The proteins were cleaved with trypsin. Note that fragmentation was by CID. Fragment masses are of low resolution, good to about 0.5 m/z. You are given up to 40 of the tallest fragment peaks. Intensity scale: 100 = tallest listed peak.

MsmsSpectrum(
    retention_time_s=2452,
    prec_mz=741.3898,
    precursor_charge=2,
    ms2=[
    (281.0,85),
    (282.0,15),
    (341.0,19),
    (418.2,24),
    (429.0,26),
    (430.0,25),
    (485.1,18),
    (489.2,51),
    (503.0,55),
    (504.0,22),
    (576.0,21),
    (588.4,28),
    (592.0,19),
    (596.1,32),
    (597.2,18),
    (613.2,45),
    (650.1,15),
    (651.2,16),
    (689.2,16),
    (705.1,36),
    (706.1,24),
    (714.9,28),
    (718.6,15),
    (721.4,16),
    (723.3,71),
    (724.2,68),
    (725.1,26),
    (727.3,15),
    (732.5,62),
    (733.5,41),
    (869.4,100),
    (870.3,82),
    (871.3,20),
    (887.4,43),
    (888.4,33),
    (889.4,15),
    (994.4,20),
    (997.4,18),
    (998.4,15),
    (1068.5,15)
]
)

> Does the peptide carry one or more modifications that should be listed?
Nope.

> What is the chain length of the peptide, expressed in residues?
The peptide is 14 residues long.

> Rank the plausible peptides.
DALNAQPALVANER
Match probability: 99%
Next best: none

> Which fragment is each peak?
418.2 is y(3); 485.1 is b(5); 489.2 is y(4); 588.4 is y(5); 592.0 is y(11)++; 613.2 is b(6); 732.5 is prec-H2O++; 869.4 is y(8); 997.4 is y(9); 1068.5 is y(10)

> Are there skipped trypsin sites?
Count: 0.

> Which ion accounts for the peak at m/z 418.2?
You are looking at y(3) at m/z 418.2, which corresponds to the last 3 residues (NER), charge 1+.